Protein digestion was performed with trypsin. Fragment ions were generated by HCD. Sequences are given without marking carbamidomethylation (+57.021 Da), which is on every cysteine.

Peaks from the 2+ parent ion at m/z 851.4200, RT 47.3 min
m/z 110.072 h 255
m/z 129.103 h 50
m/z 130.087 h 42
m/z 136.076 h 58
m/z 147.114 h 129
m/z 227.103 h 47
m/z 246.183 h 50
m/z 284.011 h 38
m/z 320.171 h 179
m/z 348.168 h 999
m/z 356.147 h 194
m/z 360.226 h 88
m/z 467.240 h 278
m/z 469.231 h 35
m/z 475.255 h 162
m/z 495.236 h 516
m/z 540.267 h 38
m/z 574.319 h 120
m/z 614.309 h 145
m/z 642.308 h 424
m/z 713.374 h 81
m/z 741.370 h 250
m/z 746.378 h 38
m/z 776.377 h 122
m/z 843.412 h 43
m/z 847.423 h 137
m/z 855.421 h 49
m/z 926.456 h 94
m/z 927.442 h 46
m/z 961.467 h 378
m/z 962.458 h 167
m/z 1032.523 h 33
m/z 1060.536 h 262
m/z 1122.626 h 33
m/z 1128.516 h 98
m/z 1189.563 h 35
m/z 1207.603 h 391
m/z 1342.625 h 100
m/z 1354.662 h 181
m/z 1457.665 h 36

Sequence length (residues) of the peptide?
Residues: 15.

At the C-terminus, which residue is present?
That is lysine (K).

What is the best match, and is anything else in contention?
(-17.03)-QVHFFVNASDVDNVK
Estimated probability: 99%

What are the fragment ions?
y1 (147.114), y2 (246.183), y3 (360.226), y4 (475.255), y5 (574.319), y7 (776.377), y8 (847.423), y9 (961.467), y10 (1060.536), y11 (1207.603), y12 (1354.662), y13++ (746.378), b3 (348.168), b4 (495.236), b5 (642.308), b6 (741.370), b7 (855.421), b8 (926.456), b10 (1128.516), b12 (1342.625), y1-H2O (129.103), y1-NH3 (130.087), a3 (320.171), a4 (467.240), a5 (614.309), H immonium (110.072)